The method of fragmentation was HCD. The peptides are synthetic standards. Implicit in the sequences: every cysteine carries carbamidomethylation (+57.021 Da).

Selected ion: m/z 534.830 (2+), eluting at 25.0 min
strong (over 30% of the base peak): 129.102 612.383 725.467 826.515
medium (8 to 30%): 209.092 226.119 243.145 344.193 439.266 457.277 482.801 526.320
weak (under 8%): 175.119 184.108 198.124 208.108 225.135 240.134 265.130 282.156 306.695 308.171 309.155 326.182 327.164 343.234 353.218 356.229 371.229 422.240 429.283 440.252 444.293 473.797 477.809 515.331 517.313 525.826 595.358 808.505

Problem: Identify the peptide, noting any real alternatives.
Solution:
1) NKTLPAGVLR | 0.99

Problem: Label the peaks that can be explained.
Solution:
* 175.119 = y1
* 444.293 = y4
* 515.331 = y5
* 612.383 = y6
* 306.695 = y6++
* 725.467 = y7
* 826.515 = y8
* 477.809 = y9++
* 243.145 = b2
* 344.193 = b3
* 457.277 = b4
* 595.358 = y6-NH3
* 808.505 = y8-H2O
* 225.135 = b2-H2O
* 226.119 = b2-NH3
* 326.182 = b3-H2O
* 327.164 = b3-NH3
* 439.266 = b4-H2O
* 440.252 = b4-NH3
* 429.283 = a4
* 525.826 = p-H2O++
* 526.320 = p-NH3++
* 343.234 = int. KTL

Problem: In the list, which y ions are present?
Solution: y1, y4, y5, y6, y7, y8 and y9.

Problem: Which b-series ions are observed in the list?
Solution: b2, b3 and b4.

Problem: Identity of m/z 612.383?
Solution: The ion observed at m/z 612.383 is y6. It represents the last 6 residues (PAGVLR), charge 1+.